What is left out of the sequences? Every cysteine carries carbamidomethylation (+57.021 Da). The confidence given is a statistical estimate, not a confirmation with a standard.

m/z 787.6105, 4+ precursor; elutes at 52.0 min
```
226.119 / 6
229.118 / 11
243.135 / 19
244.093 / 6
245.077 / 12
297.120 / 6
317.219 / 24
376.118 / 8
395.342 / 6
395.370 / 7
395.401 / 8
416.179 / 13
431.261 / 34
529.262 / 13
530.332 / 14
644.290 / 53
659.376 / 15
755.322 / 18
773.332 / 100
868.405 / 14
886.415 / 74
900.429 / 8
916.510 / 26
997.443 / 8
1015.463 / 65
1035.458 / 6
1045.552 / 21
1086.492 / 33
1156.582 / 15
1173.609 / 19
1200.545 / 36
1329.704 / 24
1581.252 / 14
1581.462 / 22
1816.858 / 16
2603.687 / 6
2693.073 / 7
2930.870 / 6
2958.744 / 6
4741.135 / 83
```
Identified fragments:
b7 773.33
b8 886.42
b9 1015.46
b6 644.29
b11 1200.55
y4 431.26
b10 1086.49
y8 916.51
y12 1329.70
y3 317.22
y9 1045.55
int(EL) 243.14
y10 1173.61
b7-H2O 755.32
y16 1816.86
y10-NH3 1156.58
y6 659.38
b8-H2O 868.41
y5 530.33
b4 416.18
b5 529.26
int(DE) 245.08
int(DL) 229.12
b9-H2O 997.44
y16-NH3++ 900.43
int(MED) 376.12
int(NE) 244.09
b2-H2O 226.12
Best hit: DKGDLDELEANMEDNEGVQEKEEVNLGK [99%]
Precursor mass error: -2.2 ppm
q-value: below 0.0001
Measured neutral mass: 3146.413 Da
Stretches of unproven order: D1-D4, E13-E16, G17-V18, K21-E22, L26-K28

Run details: The sample derives from Schistosoma mansoni. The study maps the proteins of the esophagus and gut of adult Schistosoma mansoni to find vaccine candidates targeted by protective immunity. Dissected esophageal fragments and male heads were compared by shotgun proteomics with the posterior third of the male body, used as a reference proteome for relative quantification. The proteins underwent trypsin digestion.